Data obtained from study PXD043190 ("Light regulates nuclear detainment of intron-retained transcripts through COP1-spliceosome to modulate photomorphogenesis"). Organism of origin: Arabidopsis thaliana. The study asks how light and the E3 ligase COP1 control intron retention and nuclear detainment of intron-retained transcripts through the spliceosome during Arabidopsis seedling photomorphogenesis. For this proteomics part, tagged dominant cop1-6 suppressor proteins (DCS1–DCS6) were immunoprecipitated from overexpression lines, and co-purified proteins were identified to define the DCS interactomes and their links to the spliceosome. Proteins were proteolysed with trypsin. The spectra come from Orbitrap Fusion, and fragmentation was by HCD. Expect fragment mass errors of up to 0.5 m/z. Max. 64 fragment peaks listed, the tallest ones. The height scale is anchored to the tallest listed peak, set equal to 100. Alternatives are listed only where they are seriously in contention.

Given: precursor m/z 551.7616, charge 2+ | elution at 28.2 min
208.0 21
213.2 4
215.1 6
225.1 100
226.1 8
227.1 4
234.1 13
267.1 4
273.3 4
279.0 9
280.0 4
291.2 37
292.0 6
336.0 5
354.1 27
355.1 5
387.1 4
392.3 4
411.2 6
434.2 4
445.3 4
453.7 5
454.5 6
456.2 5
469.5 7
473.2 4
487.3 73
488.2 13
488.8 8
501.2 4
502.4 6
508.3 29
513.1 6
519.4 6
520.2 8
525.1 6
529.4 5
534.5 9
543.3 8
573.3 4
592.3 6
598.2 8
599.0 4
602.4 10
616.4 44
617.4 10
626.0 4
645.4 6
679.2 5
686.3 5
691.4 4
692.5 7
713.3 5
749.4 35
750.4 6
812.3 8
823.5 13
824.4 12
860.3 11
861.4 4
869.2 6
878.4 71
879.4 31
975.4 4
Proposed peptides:
#1 SHEFDPVGSK 99%
Mods: none
Molecular formula: C48H71N13O17
Precursor mass error: -0.4 ppm
Matched intensity: 66%
Observed mass: 1101.509 Da
Marked peaks:
208.0 21 ?
213.2 4 ?
215.1 6 ?
225.1 100 b(2)
226.1 8 ?
227.1 4 ?
234.1 13 y(2)
267.1 4 ?
273.3 4 y(3)-H2O
279.0 9 ?
280.0 4 ?
291.2 37 y(3)
292.0 6 ?
336.0 5 ?
354.1 27 b(3)
355.1 5 b(3) isotope
387.1 4 ?
392.3 4 ?
411.2 6 ?
434.2 4 ?
445.3 4 ?
453.7 5 ?
454.5 6 ?
456.2 5 ?
469.5 7 ?
473.2 4 a(4)
487.3 73 y(5)
488.2 13 y(5) isotope
488.8 8 ?
501.2 4 b(4)
502.4 6 ?
508.3 29 y(9)(2+)
513.1 6 ?
519.4 6 ?
520.2 8 ?
525.1 6 ?
529.4 5 ?
534.5 9 ?
543.3 8 ?
573.3 4 ?
592.3 6 ?
598.2 8 b(5)-H2O
599.0 4 ?
602.4 10 y(6)
616.4 44 b(5)
617.4 10 b(5) isotope
626.0 4 ?
645.4 6 ?
679.2 5 ?
686.3 5 ?
691.4 4 ?
692.5 7 ?
713.3 5 b(6)
749.4 35 y(7)
750.4 6 y(7) isotope
812.3 8 b(7)
823.5 13 ?
824.4 12 ?
860.3 11 ?
861.4 4 ?
869.2 6 ?
878.4 71 y(8)
879.4 31 y(8) isotope
975.4 4 ?